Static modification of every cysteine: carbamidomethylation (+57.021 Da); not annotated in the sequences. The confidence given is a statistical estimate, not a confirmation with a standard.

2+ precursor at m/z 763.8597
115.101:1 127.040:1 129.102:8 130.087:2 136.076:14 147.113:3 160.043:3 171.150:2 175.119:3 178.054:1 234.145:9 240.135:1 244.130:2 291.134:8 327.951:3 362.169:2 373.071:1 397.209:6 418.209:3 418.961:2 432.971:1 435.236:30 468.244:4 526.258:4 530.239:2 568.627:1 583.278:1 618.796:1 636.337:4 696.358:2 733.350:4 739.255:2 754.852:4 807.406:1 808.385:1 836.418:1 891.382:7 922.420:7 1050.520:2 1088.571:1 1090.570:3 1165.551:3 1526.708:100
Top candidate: [Formyl]-VYADKDGNPAAYSK
Confidence: high, 85%
Mods: formylation on the N-terminus
Elemental formula: C67H99N17O24
Theoretical neutral mass: 1525.7049 Da
Error: -0.0 ppm
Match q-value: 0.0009
Taxon: Flavobacterium johnsoniae
Measured neutral mass: 1525.705 Da
Order not shown by the fragments: V1-Y2, G7-N8, P9-A10
Explained peaks: 1526.708 -> precursor; 136.076 -> immonium Y; 234.145 -> y2; 291.134 -> b2; 129.102 -> y1-18; 922.420 -> y9; 891.382 -> b8; 397.209 -> y3; 733.350 -> y7-17; 754.852 -> precursor-18^2; 468.244 -> y4; 636.337 -> y6; 147.113 -> y1; 1165.551 -> y11; 530.239 -> b10^2; 1050.520 -> y10; 362.169 -> b3; 130.087 -> y1-17; 240.135 -> int. PAA; 618.796 -> y12^2; 807.406 -> y8; 583.278 -> y11^2

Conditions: The sample originates from Flavobacterium johnsoniae. Experimental condition: strain: CJ1827 (streptomycin-resistant derivative of ATCC 17061); material: cell lysate; medium: Casitone Yeast Extract (CYE); extract: anti-GFP co-immunoprecipitation after DSSO cross-linking. Peptides were generated by digestion with trypsin. Spectrometer: Q Exactive Plus. Multiply charged fragments may be listed at their singly charged m/z, since the data were charge-deconvoluted.